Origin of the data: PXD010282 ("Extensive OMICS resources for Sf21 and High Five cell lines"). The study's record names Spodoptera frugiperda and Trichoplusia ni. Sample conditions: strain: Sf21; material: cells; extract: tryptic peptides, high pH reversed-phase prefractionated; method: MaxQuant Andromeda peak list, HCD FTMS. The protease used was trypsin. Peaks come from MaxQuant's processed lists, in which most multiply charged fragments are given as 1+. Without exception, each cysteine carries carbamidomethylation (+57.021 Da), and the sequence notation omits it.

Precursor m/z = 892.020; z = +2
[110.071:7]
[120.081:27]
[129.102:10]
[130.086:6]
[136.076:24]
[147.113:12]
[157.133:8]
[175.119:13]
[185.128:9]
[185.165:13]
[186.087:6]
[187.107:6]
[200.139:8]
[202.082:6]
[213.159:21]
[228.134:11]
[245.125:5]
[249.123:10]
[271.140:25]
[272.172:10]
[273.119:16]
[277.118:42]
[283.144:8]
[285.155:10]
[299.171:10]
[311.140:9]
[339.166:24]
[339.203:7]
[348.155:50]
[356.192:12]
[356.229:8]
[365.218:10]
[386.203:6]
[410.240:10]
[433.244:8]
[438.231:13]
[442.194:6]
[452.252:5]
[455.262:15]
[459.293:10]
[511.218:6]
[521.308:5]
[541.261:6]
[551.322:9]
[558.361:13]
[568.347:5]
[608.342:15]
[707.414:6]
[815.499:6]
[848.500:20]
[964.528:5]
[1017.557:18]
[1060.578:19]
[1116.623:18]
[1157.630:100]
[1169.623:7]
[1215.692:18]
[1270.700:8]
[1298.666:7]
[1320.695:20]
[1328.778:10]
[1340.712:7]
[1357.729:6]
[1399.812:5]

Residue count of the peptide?
Its length is 18 residues.

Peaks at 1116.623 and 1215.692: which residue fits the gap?
The distance between the peaks is 99.069, which fits the residue mass of valine (V), 99.068.

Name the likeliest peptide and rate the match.
VGNLAIVVSDASVVQALK
Est. probability: 99%

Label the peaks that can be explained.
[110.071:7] ?
[120.081:27] ?
[129.102:10] a2
[130.086:6] y1-NH3
[136.076:24] ?
[147.113:12] y1
[157.133:8] ?
[175.119:13] ?
[185.128:9] ?
[185.165:13] ?
[186.087:6] ?
[187.107:6] ?
[200.139:8] ?
[202.082:6] ?
[213.159:21] ?
[228.134:11] ?
[245.125:5] ?
[249.123:10] ?
[271.140:25] b3
[272.172:10] ?
[273.119:16] ?
[277.118:42] ?
[283.144:8] ?
[285.155:10] int(GNL)
[299.171:10] int(NLA)
[311.140:9] ?
[339.166:24] ?
[339.203:7] ?
[348.155:50] ?
[356.192:12] int(GNLA)
[356.229:8] ?
[365.218:10] ?
[386.203:6] ?
[410.240:10] ?
[433.244:8] ?
[438.231:13] b5-NH3
[442.194:6] ?
[452.252:5] ?
[455.262:15] b5
[459.293:10] y4
[511.218:6] ?
[521.308:5] ?
[541.261:6] ?
[551.322:9] b6-NH3
[558.361:13] y5
[568.347:5] b6
[608.342:15] ?
[707.414:6] ?
[815.499:6] y8
[848.500:20] ?
[964.528:5] ?
[1017.557:18] y10
[1060.578:19] ?
[1116.623:18] y11
[1157.630:100] ?
[1169.623:7] ?
[1215.692:18] y12
[1270.700:8] ?
[1298.666:7] ?
[1320.695:20] ?
[1328.778:10] y13
[1340.712:7] ?
[1357.729:6] ?
[1399.812:5] y14

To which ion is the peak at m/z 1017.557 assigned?
That peak, m/z 1017.557, is y10: the last 10 residues (SDASVVQALK), charge 1+.

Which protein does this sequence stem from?
Aspartate aminotransferase (LOC118263189, A0A9R0EFN9, Spodoptera frugiperda), residues 261 to 278; the same sequence is also encoded elsewhere (other genes: 1).

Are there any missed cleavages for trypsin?
Zero missed sites.

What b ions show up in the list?
b3, b5 and b6.